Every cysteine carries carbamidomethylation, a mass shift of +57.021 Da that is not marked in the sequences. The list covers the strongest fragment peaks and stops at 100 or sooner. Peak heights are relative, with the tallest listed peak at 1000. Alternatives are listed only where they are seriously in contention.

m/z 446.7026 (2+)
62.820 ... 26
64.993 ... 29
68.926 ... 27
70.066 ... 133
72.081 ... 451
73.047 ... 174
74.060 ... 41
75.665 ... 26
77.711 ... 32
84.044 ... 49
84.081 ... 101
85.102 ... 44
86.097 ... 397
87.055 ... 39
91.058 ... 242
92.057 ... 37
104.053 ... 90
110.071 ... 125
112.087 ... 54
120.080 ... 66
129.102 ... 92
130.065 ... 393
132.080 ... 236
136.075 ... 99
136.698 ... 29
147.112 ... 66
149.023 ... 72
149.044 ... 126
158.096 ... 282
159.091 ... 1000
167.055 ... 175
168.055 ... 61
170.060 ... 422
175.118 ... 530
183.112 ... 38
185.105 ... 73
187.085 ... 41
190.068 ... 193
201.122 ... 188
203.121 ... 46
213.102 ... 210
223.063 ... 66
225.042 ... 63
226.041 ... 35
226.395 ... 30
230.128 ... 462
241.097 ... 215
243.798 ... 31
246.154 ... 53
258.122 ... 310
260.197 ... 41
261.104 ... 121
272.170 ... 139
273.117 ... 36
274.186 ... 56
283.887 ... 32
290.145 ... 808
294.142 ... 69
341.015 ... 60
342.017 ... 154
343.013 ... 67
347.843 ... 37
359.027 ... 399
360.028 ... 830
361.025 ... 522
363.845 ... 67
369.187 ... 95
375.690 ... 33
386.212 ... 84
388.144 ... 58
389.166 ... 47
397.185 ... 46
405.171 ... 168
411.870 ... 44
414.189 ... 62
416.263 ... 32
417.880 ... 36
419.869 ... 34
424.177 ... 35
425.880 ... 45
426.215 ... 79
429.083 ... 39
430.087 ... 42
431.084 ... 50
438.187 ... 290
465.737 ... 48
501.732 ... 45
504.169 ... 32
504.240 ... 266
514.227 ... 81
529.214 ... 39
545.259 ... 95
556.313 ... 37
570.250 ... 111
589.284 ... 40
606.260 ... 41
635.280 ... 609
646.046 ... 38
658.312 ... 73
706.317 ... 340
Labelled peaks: 175.118 y(1), 290.145 y(2), 405.171 y(3), 504.240 y(4), 635.280 y(5), 706.317 y(6), 258.122 b(2), 389.166 b(3), 273.117 y(2)-NH3, 388.144 y(3)-NH3, 230.128 a(2), 438.187 p-NH3²⁺, 72.081 Imm-V, 104.053 Imm-M, 112.087 Imm-R-NH3, 159.091 Imm-W
First choice: WAMVDDR (confidence 0.99)
Precursor mass error: -0.3 ppm | Bonds covered: 6 of 6 | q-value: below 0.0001 | Organism: Bacillus atrophaeus | Neutral mass: 891.391 Da

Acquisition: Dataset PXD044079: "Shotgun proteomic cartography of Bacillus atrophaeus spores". Biological source: Bacillus atrophaeus ATCC 9372. Sample details: strain: ATCC 9372; material: spores; extract: SDS-PAGE single band, trypsin digest. The protease here was trypsin. The peptides were measured on Q Exactive HF.